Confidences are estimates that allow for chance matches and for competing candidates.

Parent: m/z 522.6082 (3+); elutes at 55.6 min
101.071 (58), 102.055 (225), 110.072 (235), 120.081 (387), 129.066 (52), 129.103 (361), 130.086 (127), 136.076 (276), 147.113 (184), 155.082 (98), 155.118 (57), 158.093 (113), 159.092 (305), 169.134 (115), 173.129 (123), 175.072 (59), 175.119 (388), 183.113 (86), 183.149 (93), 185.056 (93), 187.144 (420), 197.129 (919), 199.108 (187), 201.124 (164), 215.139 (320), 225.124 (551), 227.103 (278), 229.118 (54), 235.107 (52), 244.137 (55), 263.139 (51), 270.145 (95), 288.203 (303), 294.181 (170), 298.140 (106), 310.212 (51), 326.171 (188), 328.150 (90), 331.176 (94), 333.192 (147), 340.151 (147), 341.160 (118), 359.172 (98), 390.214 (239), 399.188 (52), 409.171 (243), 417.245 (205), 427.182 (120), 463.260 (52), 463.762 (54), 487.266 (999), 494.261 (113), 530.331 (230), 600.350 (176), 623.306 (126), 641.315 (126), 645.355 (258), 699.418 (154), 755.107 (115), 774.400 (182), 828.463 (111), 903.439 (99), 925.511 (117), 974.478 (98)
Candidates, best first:
- TILTYAEEDLELR - 99%
Formula: C69H112N16O25; Calculated monoisotopic mass: 1564.7985 Da; Cleavages seen: 9 of 12; Observed mass: 1564.803 Da
Fragment assignments:
immonium E 102.055
immonium Y 136.076
y1-17 158.093
y1 175.119
a2 187.144
b2-18 197.129
b2 215.139
y2 288.203
b3-18 310.212
y3 417.245
y4 530.331
y5 645.355
y6 774.400
y7 903.439
y8 974.478

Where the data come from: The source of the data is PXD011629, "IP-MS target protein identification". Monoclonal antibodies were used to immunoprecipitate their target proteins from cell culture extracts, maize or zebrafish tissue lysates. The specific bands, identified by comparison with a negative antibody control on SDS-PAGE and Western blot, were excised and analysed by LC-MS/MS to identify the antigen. The sample: material: SDS-PAGE gel band of immunoprecipitate; treatment: immunoprecipitation with monoclonal antibody; extract: antibody pull-down, in-gel digest. Peptides were generated by digestion with trypsin. The data were collected using HCD fragmentation.